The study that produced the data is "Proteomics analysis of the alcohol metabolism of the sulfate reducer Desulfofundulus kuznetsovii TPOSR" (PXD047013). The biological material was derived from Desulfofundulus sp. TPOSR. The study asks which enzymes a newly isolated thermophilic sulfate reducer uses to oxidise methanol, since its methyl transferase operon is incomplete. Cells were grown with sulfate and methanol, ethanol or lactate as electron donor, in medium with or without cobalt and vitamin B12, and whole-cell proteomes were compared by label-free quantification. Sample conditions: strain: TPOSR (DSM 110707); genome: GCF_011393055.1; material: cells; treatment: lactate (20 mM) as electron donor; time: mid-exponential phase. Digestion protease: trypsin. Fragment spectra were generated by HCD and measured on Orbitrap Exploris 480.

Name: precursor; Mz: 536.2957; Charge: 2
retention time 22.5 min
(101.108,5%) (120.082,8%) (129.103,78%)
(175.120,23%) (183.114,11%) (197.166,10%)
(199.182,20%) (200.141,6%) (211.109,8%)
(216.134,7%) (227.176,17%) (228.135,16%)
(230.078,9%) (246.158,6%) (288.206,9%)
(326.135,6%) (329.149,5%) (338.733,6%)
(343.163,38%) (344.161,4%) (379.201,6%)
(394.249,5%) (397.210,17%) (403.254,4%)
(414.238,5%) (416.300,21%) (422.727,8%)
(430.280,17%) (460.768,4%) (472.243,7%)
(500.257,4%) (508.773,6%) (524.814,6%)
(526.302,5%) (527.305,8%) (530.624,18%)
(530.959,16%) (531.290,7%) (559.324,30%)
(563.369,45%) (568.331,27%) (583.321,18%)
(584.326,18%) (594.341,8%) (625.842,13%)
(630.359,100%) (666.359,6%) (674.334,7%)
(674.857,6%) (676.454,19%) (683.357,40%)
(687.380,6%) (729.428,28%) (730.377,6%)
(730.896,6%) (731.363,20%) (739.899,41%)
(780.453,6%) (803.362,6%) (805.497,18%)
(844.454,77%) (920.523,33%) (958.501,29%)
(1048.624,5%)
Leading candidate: LNDVAEAIAR (almost certain)
Formula: C45H78N14O16
Calculated monoisotopic mass: 1070.5720 Da
Matched intensity: 37%
Bond coverage: 8 of 9
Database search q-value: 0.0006
Protein: Glutamyl-tRNA reductase (hemA, A0A1M6L6Y1)
Observed mass: 1070.577 Da
Stretches of unproven order: A7-I8
Matched peaks: 175.120 y(1)+; 246.158 y(2)+; 430.280 y(4)+; 559.324 y(5)+; 630.359 y(6)+; 729.428 y(7)+; 844.454 y(8)+; 422.727 y(8)++; 958.501 y(9)+; 228.135 b(2)+; 343.163 b(3)+; 211.109 b(2)-NH3+; 326.135 b(3)-NH3+; 200.141 a(2)+; 329.149 internal NDV